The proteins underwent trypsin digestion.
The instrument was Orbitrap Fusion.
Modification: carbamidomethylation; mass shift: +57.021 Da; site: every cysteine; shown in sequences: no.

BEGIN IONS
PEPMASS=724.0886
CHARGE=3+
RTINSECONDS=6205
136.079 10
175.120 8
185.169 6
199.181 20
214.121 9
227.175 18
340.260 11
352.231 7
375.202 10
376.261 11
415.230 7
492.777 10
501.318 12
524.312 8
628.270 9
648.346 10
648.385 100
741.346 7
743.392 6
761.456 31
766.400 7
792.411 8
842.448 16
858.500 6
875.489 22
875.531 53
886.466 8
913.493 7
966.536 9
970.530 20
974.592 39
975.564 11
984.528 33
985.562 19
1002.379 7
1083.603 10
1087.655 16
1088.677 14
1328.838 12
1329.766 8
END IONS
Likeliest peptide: IILSDSNVAAVLVNIFGGIVR
Certainty: 99%
Formula: C99H168N26O28; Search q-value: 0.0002; Precursor neutral mass: 2169.244 Da
What each peak is: y1 +R 175.120, y5 501.318, y6 +F 648.385, y7 +I 761.456, y9 +VN 974.592, y10 +L 1087.655, b2 +II 227.175, b3 +L 340.260, b7 743.392, b8 +V 842.448, b9 +A 913.493, b10 +A 984.528, b11 +V 1083.603, y8-NH3 858.500, b5-H2O 524.312, b10-H2O 966.536, a2 199.181, NIF internal 375.202